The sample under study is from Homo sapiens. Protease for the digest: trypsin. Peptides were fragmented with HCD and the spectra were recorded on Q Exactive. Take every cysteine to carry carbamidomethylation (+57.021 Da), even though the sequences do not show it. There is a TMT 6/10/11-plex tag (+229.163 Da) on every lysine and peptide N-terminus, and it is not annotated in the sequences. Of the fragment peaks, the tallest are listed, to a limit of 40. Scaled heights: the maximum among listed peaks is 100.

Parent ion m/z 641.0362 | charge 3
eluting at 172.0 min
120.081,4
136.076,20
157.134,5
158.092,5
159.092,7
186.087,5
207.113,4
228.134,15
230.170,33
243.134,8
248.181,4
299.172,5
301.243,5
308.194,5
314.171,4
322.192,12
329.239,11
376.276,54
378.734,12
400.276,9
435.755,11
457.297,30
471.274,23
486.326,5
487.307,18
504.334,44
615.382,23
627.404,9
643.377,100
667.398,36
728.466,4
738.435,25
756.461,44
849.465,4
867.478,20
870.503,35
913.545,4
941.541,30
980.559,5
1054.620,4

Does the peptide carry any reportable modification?
No, there is none to report.

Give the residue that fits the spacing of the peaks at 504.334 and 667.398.
Spacing 163.064 -> tyrosine (Y), residue mass 163.063.

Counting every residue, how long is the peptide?
13 residues long.

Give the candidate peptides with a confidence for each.
VAGWINALEAYQK
Estimated confidence: 99%

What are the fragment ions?
| m/z | ion |
|---|---|
| 376.276 | y1 +K |
| 504.334 | y2 +Q |
| 667.398 | y3 +Y |
| 738.435 | y4 +A |
| 867.478 | y5 +E |
| 980.559 | y6 +L |
| 329.239 | b1 +V |
| 400.276 | b2 +A |
| 457.297 | b3 +G |
| 643.377 | b4 +W |
| 756.461 | b5 +I |
| 870.503 | b6 +N |
| 941.541 | b7 +A |
| 1054.620 | b8 +L |
| 486.326 | y2-H2O |
| 487.307 | y2-NH3 |
| 849.465 | y5-H2O |
| 301.243 | a1 |
| 615.382 | a4 |
| 728.466 | a5 |
| 913.545 | a7 |
| 158.092 | NA-CO internal |
| 186.087 | NA internal |
| 228.134 | IN internal |
| 243.134 | LE internal |
| 299.172 | INA internal |
| 314.171 | ALE internal |
| 136.076 | immonium Y |
| 159.092 | immonium W |
| 230.170 | whole tag |

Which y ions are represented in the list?
y1, y2, y3, y4, y5 and y6.

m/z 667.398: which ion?
You are looking at y3 at m/z 667.398, which corresponds to the last 3 residues (YQK), charge 1+.